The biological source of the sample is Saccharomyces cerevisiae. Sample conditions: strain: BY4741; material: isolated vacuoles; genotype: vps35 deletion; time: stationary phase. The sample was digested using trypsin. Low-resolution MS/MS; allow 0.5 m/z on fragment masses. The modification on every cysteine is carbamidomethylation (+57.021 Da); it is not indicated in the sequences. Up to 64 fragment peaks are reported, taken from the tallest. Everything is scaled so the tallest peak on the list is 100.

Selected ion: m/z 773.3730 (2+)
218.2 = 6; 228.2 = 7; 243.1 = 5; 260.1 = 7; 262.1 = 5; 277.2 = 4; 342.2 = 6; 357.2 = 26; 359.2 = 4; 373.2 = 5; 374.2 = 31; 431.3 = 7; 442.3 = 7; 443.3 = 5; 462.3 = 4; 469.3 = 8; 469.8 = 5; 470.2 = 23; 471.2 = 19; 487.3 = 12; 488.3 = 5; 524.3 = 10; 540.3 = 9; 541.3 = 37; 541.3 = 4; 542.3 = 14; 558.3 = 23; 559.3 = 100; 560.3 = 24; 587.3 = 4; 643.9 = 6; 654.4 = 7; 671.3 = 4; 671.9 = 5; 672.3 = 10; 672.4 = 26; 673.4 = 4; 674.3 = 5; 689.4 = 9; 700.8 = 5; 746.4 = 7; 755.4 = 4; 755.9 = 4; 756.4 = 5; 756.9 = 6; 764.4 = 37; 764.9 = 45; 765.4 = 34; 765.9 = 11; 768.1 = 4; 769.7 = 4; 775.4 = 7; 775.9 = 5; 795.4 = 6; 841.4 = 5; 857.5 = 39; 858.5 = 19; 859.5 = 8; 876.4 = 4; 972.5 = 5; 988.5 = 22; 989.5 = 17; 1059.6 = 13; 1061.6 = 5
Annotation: 218.2 (y2), 462.3 (y4), 559.3 (y5), 672.4 (y6), 857.5 (y8), 988.5 (y9), 1059.6 (y10), 643.9 (y12^2), 260.1 (b2), 374.2 (b3), 487.3 (b4), 558.3 (b5), 689.4 (b6), 746.4 (b7), 654.4 (y6-H2O), 243.1 (b2-NH3), 357.2 (b3-NH3), 469.3 (b4-H2O), 470.2 (b4-NH3), 540.3 (b5-H2O), 541.3 (b5-NH3), 671.3 (b6-H2O), 764.4 (precursor-H2O^2), 488.3 (b4 13C), 560.3 (y5 13C), 673.4 (y6 13C), 858.5 (y8 13C), 989.5 (y9 13C)
Shortlist:
1. QMNLAMGQLPEDAK, 99%
Precursor error: -0.8 ppm
Bond coverage: 10 of 13
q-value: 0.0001
Source protein: EH domain-containing and endocytosis protein 1 (EDE1, P34216)
Protein positions: 879-892
Precursor neutral mass: 1544.731 Da
Stretches of unproven order: Q1-M2, E11-D12, A13-K14